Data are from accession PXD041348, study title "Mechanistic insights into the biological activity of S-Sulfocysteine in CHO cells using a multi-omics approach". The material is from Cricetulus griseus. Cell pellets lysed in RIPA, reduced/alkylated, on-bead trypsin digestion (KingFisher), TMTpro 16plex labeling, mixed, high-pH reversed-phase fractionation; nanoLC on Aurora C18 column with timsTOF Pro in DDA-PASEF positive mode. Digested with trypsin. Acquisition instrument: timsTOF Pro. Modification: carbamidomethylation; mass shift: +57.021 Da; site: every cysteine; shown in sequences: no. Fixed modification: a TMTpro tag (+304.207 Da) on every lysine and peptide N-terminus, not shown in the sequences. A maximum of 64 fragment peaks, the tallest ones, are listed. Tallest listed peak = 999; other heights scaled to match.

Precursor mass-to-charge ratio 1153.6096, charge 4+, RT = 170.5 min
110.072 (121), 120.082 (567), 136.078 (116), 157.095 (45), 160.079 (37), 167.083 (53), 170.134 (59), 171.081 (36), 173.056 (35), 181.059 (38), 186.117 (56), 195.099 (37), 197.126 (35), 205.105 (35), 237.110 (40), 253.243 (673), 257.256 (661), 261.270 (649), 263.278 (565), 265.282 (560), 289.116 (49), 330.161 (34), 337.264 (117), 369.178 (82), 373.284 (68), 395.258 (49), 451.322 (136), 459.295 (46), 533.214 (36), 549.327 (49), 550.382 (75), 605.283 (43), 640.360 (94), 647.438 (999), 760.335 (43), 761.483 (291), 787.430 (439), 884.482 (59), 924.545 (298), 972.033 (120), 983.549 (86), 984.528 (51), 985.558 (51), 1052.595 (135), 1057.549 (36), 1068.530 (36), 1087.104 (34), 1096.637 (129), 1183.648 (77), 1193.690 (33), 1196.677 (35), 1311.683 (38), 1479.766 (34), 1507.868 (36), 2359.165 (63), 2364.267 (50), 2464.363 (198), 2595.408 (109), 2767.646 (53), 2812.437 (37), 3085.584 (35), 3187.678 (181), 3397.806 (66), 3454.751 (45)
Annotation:
451.322: y1 +K
550.382: y2 +V
647.438: y3 +P
761.483: y4 +N
924.545: y5 +Y
1052.595: y6 +Q
1196.677: y8 +GS
1311.683: y9 +D
640.360: b3 +STF
787.430: b4 +F
884.482: b5 +P
983.549: b6 +V
1096.637: b7 +L
1193.690: b8 +P
1507.868: b11 +SVQ
972.033: b15^2
2464.363: b20
2595.408: b21 +M
1479.766: b24^2 +TDF
3187.678: b26 +QT
3397.806: b28-18
3454.751: b29-18
173.056: int DG
197.126: int PV
110.072: H immonium
120.082: F immonium
136.078: Y immonium
Proposed peptides:
- STFFPVLPSVQNLAHPPEVVMTDFQTLDGSQYNPVK	99%
Modifications: only the fixed ones | Formula: C199[13C]14H326N46[15N]4O61S | Precursor error: +1.7 ppm | Explained intensity: 49% | Bond coverage: 20 of 35 | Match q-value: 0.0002 | Organism: Cricetulus griseus | Neutral mass: 4610.409 Da